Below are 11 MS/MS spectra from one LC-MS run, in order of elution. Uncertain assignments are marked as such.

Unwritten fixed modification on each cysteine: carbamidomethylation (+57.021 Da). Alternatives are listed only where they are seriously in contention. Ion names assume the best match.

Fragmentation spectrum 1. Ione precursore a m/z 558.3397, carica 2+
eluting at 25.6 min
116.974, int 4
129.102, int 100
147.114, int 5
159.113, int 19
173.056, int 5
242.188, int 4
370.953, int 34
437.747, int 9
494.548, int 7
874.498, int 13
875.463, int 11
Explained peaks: 129.102 y1-H2O, 147.114 y1, 242.188 b2, 437.747 y8^2, 874.498 y8
Plausible peptides:
1. KIVVEGIETK 60%

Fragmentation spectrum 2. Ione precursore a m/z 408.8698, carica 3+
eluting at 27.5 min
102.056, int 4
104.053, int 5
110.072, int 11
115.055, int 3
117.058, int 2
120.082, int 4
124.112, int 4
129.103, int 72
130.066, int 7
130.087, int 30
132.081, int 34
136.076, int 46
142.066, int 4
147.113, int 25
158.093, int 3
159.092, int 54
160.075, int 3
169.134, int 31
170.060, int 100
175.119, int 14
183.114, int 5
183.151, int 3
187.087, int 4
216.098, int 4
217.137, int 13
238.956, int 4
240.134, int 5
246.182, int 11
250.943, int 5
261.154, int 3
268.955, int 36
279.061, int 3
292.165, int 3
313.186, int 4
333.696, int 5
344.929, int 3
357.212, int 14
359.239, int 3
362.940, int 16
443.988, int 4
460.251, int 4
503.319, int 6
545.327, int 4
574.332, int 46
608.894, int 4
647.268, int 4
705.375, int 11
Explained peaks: 102.056 Imm-E, 129.103 y1-H2O, 130.087 y1-NH3, 136.076 Imm-Y, 147.113 y1, 159.092 Imm-W, 246.182 y2, 333.696 y5^2, 357.212 y3-H2O, 503.319 y4
Plausible peptides:
1. WQEDYKEVK 75%
2. WQDEYEKVK 5%

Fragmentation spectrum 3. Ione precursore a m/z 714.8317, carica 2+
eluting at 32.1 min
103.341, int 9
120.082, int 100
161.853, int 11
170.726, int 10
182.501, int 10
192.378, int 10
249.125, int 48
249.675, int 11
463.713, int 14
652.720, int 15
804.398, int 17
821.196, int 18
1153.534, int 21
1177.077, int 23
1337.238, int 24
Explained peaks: 804.398 y6, 1153.534 y9
Plausible peptides:
1. M[Oxidation]KDYAEWVNEK 55%

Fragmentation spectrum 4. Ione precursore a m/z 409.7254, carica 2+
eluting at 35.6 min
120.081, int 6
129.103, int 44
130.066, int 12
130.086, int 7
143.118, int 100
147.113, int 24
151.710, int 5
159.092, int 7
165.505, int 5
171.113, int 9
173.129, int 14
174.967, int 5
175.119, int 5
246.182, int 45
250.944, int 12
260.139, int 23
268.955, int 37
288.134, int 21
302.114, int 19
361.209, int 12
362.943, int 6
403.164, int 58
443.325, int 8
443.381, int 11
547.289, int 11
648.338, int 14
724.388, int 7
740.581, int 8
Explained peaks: 129.103 y1-H2O, 130.086 y1-NH3, 143.118 a2, 147.113 y1, 159.092 Imm-W, 171.113 b2, 246.182 y2, 260.139 int(TW-CO), 288.134 int(TW), 302.114 int(WD), 361.209 y3, 403.164 int(TWD), 547.289 y4, 648.338 y5
Plausible peptides:
1. AVTWDVK 90%
PTMs: none | Error: +3.5 ppm | Order not shown by the fragments: A1-V2

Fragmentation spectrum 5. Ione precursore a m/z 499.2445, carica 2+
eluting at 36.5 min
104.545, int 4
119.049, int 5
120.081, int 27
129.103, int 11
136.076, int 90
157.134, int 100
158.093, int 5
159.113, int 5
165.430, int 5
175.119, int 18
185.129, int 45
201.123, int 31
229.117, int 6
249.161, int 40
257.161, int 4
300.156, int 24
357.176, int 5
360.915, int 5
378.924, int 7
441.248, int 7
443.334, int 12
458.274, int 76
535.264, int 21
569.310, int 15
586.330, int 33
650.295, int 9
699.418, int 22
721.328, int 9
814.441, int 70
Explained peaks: 136.076 Imm-Y, 158.093 y1-NH3, 175.119 y1, 249.161 a2, 535.264 y4, 650.295 y5, 721.328 y6
Plausible peptides:
1. YLADLSCR 85%
PTMs: only the fixed ones | Error: +4.6 ppm | Order not shown by the fragments: Y1-L2, L5-C7
Probable second peptide in the scan: ALDIQPSVR, charge 2, m/z 499.79; its peaks: 185.129 b2, 300.156 b3, 458.274 y4, 586.330 y5, 699.418 y6, 814.441 y7

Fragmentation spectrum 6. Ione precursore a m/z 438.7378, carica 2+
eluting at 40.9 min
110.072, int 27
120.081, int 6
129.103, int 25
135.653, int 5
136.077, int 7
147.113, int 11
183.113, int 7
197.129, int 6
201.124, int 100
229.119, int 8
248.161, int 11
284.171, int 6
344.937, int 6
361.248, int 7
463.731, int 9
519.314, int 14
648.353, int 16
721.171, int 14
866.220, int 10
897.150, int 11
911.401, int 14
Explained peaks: 129.103 y1-H2O, 147.113 y1, 201.124 a2, 229.119 b2, 248.161 y2, 361.248 y3, 519.314 y5, 648.353 y6
Plausible peptides:
1. DLESALTK 90%
PTMs: none | Error: +1.2 ppm | Order not shown by the fragments: D1-L2, S4-A5

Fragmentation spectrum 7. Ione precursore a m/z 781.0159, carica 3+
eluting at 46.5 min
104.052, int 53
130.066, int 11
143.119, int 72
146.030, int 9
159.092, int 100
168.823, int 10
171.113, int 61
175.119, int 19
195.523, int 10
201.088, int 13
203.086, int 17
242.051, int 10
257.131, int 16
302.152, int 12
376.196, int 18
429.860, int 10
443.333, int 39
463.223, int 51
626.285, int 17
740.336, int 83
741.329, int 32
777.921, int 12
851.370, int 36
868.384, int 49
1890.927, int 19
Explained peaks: 104.052 Imm-M, 143.119 a2, 159.092 Imm-W, 171.113 b2, 175.119 y1, 201.088 int(AE), 203.086 int(MA), 302.152 b3, 376.196 y4, 463.223 y5, 626.285 y6, 740.336 y7, 851.370 y8-NH3, 868.384 y8
Plausible peptides:
1. AVMAENSGVNAENWQNYSGGSR 90%
PTMs: none | Error: +3.0 ppm | Order not shown by the fragments: A1-V2, A4-W14, G19-S21

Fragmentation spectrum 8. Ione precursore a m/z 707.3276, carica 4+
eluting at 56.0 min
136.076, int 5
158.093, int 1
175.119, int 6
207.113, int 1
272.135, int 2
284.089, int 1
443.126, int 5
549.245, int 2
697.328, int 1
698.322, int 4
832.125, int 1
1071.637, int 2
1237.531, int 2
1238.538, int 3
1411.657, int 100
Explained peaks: no assignments
Plausible peptides: unassigned

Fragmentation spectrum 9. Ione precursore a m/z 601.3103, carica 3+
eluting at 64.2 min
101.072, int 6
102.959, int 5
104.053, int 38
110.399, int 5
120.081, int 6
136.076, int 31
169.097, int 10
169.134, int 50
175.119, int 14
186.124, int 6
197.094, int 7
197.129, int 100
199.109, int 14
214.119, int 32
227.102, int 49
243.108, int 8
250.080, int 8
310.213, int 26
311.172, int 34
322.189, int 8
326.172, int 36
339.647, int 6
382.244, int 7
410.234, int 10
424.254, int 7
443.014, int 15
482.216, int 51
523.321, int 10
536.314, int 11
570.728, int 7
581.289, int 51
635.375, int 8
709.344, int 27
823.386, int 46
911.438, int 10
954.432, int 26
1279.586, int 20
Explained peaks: 101.072 Imm-Q, 104.053 Imm-M, 120.081 Imm-F, 169.134 int(PV-CO), 175.119 y1, 186.124 a2, 197.094 b2-NH3, 197.129 int(PV), 199.109 int(PE-CO), 214.119 b2, 227.102 int(PE), 243.108 int(NQ), 310.213 int(PVI), 311.172 b3, 322.189 y2, 326.172 int(PEV), 382.244 a4, 410.234 b4, 424.254 int(NPVI), 482.216 y3, 523.321 b5, 581.289 y4, 635.375 int(PVIPEV), 709.344 y5, 823.386 y6, 954.432 y7, 1279.586 y10
Plausible peptides:
1. VNPVIPEVMNQVCFR 99%
PTMs: only the fixed ones | Error: +4.2 ppm | Order not shown by the fragments: V1-N2, P6-V8

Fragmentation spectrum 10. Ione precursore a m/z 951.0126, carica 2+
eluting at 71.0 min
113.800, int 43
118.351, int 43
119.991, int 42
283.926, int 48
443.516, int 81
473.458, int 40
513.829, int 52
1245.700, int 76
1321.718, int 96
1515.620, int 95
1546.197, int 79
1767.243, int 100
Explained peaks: no assignments
Plausible peptides: no reliable match

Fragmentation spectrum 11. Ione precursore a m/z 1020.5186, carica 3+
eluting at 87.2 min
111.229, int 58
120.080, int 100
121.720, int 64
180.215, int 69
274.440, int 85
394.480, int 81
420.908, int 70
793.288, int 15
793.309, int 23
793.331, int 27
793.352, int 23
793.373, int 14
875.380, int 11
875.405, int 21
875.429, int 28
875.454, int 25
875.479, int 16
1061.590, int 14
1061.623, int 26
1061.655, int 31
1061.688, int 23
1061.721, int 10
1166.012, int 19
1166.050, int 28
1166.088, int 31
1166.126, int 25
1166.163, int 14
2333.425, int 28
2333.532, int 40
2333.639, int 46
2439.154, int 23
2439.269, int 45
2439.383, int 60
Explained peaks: no assignments
Plausible peptides: unknown

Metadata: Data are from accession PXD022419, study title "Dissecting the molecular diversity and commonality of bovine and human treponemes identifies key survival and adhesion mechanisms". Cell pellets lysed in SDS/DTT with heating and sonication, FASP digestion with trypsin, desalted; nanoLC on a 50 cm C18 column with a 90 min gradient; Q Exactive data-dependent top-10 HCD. Conditions of this sample: material: cell pellet. Digestion protease: trypsin. Measured on Q Exactive.